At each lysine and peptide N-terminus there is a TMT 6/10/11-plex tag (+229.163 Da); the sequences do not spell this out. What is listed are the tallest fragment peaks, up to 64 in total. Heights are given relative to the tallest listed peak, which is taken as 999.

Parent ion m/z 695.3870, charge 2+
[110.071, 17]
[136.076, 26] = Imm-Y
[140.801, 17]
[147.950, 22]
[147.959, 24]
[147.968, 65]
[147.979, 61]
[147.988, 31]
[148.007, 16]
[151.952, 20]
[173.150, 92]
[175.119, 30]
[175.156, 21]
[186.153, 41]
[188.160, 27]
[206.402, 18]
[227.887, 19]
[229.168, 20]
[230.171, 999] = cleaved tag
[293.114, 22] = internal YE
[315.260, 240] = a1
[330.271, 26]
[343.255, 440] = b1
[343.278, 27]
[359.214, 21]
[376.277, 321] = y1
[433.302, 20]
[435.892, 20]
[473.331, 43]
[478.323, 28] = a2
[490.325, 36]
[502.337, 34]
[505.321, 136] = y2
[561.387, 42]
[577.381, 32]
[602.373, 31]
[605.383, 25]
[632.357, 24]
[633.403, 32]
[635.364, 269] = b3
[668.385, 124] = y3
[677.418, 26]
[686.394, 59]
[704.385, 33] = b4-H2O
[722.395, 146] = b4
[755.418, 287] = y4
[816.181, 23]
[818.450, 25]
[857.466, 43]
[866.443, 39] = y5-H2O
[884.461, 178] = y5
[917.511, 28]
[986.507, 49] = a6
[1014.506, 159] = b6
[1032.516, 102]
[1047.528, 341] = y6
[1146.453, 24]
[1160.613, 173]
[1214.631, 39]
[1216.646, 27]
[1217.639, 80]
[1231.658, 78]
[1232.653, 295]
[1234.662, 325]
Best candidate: LYESYEK (prob. 0.99)
Theoretical neutral mass: 1388.7593 Da
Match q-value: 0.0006
Protein: Ribonucleoside-diphosphate reductase (RRM1, A0A8C0RNZ0)
Organism: Canis lupus
Order not fixed by the main ion series: none

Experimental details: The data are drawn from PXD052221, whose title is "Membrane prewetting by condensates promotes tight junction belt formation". In terms of species, the sample is from Canis lupus familiaris. Conditions of this sample: strain: MDCK-II. Enzymatic digestion was performed using trypsin. Instrument | Orbitrap Fusion Lumos.